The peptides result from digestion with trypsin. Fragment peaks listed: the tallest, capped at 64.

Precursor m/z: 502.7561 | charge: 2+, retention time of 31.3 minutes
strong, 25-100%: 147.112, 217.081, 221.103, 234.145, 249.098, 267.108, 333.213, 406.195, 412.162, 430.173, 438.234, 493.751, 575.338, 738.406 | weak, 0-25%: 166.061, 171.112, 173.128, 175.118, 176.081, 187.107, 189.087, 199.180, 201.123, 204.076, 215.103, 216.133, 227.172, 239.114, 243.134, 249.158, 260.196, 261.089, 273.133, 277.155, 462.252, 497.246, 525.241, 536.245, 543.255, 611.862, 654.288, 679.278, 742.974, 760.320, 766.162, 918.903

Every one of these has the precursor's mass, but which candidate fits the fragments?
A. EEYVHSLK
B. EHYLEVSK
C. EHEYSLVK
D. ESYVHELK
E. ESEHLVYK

B, sequence EHYLEVSK. Totals of matched b and y ions: 3 for A, 10 for B, 4 for C, 4 for D and 3 for E.

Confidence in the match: high, 99%
Peaks accounted for:
mz,ion
147.112,y1+
187.107,int(VS)
216.133,y2-H2O+
234.145,y2+
239.114,a2+
243.134,int(LE)
249.098,b2-H2O+
249.158,int(YL-CO)
267.108,b2+
277.155,int(YL)
333.213,y3+
406.195,int(YLE)
412.162,b3-H2O+
430.173,b3+
438.234,y7++
462.252,y4+
493.751,precursor-H2O++
525.241,b4-H2O+
543.255,b4+
575.338,y5+
654.288,b5-H2O+
738.406,y6+